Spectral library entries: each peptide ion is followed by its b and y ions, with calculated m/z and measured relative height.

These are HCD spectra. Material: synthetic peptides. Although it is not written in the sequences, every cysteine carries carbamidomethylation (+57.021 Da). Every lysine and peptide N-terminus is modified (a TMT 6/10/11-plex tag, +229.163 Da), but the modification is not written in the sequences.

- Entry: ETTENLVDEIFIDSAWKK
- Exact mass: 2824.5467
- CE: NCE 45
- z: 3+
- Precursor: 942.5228
m/z	intensidade	atribuição
359.2128	34	b1
376.2757	48	y1
460.2605	23	b2
539.3447	8	y5++
561.3082	22	b3
690.3508	45	b4
733.5336	13	y2
804.3937	100	b5
917.4777	45	b6
919.6129	9	y3
1016.5461	12	b7
1077.6821	13	y5
1131.5731	29	b8
1192.7090	8	y6
1260.6157	18	b9

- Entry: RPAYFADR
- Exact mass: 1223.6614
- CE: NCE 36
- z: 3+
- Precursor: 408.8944
m/z	intensidade	atribuição
175.1190	100	y1
193.6393	15	b1++
242.1657	2	b2++
254.6293	3	y4++
277.6842	6	b3++
290.1459	9	y2
359.2159	17	b4++
361.1830	42	y3
386.2713	4	b1
420.2060	4	y7++
432.7501	25	b5++
468.2687	15	b6++
508.2514	61	y4
525.7822	39	b7++
554.3612	2	b3
671.3148	28	y5
717.4245	6	b4
742.3519	11	y6
839.4046	28	y7
864.4929	4	b5

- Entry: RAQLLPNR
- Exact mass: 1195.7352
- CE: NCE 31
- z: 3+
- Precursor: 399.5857
m/z	intensidade	atribuição
175.1190	62	y1
193.6110	10	y3++
193.6393	8	b1++
229.1579	3	b2++
250.1530	2	y4++
289.1619	4	y2
293.1871	14	b3++
349.7292	28	b4++
386.2146	100	y3
406.2712	79	b5++
454.7976	10	b6++
457.3084	13	b2
499.2987	25	y4
511.8191	38	b7++
585.3670	2	b3
612.3828	12	y5
698.4510	7	b4
740.4413	4	y6
811.5352	10	b5

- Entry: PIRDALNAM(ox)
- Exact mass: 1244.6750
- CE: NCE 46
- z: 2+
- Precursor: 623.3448
m/z	intensidade	atribuição
166.0532	41	y1
237.0903	10	y2
327.2230	4	b1
356.2212	100	b4++
391.7397	33	b5++
440.3070	51	b2
448.2818	24	b6++
505.3032	37	b7++
711.4351	29	b4
782.4722	20	b5
895.5563	20	b6
1009.5992	20	b7

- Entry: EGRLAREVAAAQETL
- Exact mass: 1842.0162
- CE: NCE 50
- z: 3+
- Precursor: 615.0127
m/z	intensidade	atribuição
132.1019	100	y1
233.1496	59	y2
286.6713	22	b3++
343.2133	6	b4++
359.2128	51	b1
378.7319	8	b5++
456.7825	35	b6++
521.3038	49	b7++
570.8380	47	b8++
572.3354	16	b3
606.3565	80	b9++
641.8751	65	b10++
677.3936	41	b11++
714.4019	8	y13++
741.4229	10	b12++
756.4565	12	b5

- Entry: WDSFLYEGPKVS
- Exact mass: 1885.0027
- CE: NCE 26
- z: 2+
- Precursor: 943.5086
m/z	intensidade	atribuição
416.2495	18	b1
531.2765	71	b2
618.3085	12	b3
659.4290	15	y4
716.4504	57	y5
765.3769	13	b4
841.4531	52	b10++
845.4930	17	y6
878.4610	34	b5
890.9874	100	b11++
1008.5563	26	y7
1041.5243	15	b6
1121.6404	9	y8
1170.5669	30	b7
1355.7408	21	y10